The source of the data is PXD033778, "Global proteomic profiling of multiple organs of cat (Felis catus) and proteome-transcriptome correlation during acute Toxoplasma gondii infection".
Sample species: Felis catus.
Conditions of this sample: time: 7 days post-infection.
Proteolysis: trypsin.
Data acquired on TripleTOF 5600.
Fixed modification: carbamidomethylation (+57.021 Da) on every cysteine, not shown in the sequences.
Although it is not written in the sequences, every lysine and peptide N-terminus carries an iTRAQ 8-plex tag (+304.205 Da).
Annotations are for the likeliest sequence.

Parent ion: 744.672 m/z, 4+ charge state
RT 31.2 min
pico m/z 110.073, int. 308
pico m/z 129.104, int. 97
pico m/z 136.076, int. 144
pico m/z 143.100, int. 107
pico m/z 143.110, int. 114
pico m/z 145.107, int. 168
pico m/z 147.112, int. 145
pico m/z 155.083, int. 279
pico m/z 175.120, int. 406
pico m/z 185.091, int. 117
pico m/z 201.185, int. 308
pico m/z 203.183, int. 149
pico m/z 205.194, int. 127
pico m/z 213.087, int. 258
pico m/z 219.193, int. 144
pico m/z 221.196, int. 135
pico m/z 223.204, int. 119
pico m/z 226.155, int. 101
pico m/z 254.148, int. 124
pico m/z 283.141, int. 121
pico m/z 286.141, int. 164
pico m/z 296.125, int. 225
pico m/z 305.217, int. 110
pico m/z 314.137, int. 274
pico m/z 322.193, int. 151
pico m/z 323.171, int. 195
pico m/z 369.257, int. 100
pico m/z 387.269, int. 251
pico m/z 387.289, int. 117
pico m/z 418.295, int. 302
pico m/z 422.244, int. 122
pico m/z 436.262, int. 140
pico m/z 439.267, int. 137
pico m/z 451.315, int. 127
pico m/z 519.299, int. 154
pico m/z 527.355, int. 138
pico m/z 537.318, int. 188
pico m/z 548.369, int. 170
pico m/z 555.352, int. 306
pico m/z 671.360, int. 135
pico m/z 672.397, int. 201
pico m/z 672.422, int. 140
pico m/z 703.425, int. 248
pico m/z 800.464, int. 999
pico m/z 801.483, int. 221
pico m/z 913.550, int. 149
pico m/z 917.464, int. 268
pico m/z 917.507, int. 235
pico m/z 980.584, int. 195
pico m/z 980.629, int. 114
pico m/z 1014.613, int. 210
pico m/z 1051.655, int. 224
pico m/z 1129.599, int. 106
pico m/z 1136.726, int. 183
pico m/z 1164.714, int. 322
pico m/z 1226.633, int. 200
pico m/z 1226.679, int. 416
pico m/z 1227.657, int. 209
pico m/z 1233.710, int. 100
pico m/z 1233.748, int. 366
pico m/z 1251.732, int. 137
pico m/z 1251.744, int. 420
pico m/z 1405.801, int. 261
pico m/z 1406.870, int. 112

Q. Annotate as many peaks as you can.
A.
m/z 175.120: y1
m/z 254.148: internal PGV
m/z 286.141: internal GLD
m/z 369.257: b1^2+
m/z 387.269: y3
m/z 672.397: y6
m/z 703.425: b9^2+
m/z 800.464: y8
m/z 913.550: y9
m/z 980.584: b4
m/z 1014.613: y10
m/z 1051.655: b5
m/z 1129.599: y11
m/z 1136.726: a6
m/z 1164.714: b6
m/z 1226.679: y12
m/z 1233.748: b7-H2O
m/z 1251.744: b7
m/z 1405.801: b9

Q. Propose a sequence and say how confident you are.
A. KGGEALSPGVSSAPDTLGAGLDLVR
Confidence in the match: 0.99
Other candidates: nothing close

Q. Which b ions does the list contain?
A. b1, b4, b5, b6, b7 and b9.

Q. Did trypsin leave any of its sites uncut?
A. 1; cleavage was missed after K1.

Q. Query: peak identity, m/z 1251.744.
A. For m/z 1251.744, the assignment is b7: the first 7 residues (KGGEALS), charge 1+.

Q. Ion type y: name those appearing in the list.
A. y1, y3, y6, y8, y9, y10, y11 and y12.